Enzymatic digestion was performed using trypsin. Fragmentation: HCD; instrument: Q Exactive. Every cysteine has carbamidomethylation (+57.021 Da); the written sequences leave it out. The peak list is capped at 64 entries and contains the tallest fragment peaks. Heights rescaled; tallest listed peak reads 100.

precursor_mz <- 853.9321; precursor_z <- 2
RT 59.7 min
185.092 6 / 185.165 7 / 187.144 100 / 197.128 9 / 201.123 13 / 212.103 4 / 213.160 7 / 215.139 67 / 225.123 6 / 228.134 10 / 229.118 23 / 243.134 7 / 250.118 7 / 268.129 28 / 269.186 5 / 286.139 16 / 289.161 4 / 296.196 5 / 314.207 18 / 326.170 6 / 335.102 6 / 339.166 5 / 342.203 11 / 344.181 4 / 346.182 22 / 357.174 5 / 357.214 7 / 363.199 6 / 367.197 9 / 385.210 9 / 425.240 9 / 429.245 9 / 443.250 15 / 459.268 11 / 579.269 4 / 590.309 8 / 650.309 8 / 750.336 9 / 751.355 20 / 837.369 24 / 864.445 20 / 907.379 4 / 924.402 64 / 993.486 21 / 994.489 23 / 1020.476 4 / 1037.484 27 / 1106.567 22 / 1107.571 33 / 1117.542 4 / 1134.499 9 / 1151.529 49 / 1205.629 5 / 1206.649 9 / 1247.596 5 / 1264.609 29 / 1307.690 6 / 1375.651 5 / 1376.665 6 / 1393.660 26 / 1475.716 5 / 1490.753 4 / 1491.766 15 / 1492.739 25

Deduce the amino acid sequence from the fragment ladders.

The precursor at m/z 853.9321, charge 2+, has a neutral mass of 1705.850 Da.

y-ion series, C-terminus onward, starting at 19.018 (water plus a proton):
y2 289.161: +270.143 = maybe N + R; order not shown
y3 346.182: +57.021 = G
y4 459.268: +113.086 = L/I
y5 590.309: +131.041 = M
y6 750.336: +160.027 = C(+57.02)
y7 837.369: +87.033 = S
y8 924.402: +87.033 = S
y9 1037.484: +113.082 = L/I
y10 1151.529: +114.045 = N
y11 1264.609: +113.080 = L/I
y12 1393.660: +129.051 = E
y13 1492.739: +99.079 = V
Remaining mass between the last y ion and MH+: 214.12 = maybe L/I + T; order not shown

Stepping through the b ions from the N-terminus, beginning from a proton (1.007):
b2 215.139: +214.132 = maybe L/I + T; order not shown
b3 314.207: +99.068 = V
b4 443.250: +129.043 = E
b(n) 1117.542: +674.292 = an unassigned stretch

That gives {214.132}VELNLSSCMLG{270.143}; these steps do not settle the rest. L = Leu or Ile.

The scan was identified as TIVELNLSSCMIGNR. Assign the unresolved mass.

- TI: calculated 214.132, observed 214.132
- NR: calculated 270.144, observed 270.143
Peptide mass: 1705.849 Da (calculated).

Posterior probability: 99%
Interpreted peaks: a_2 = 187.144, b_2 = 215.139, y_8 = 924.402, y_10 = 1151.529, y_11 = 1264.609, y_9 = 1037.484, y_12 = 1393.660, y_13 = 1492.739, y_7 = 837.369, VE internal = 229.118, y_3 = 346.182, b_3 = 314.207, b_4 = 443.250, LS internal = 201.123, y_4 = 459.268, IVE internal = 342.203, LN internal = 228.134, y_6 = 750.336, b_4-H2O = 425.240, b_2-H2O = 197.128, y_10-NH3 = 1134.499, y_5 = 590.309, IV-CO internal = 185.165, IV internal = 213.160, EL internal = 243.134, SSC internal = 335.102, y_12-H2O isotope = 1376.665, EL-H2O internal = 225.123, y_12-H2O = 1375.651, ELN internal = 357.174, ELN-H2O internal = 339.166, b_3-H2O = 296.196, y_11-NH3 = 1247.596, y_2 = 289.161, y_8-NH3 = 907.379, b_10 = 1117.542
Probable co-eluting peptide: TIPSTVLEITASESTR/2 at m/z 852.95, with y_3 = 363.199, y_5 = 579.269, y_6 = 650.309, y_7 = 751.355, y_8 = 864.445, y_9 = 993.486, y_10 = 1106.567, y_11 = 1205.629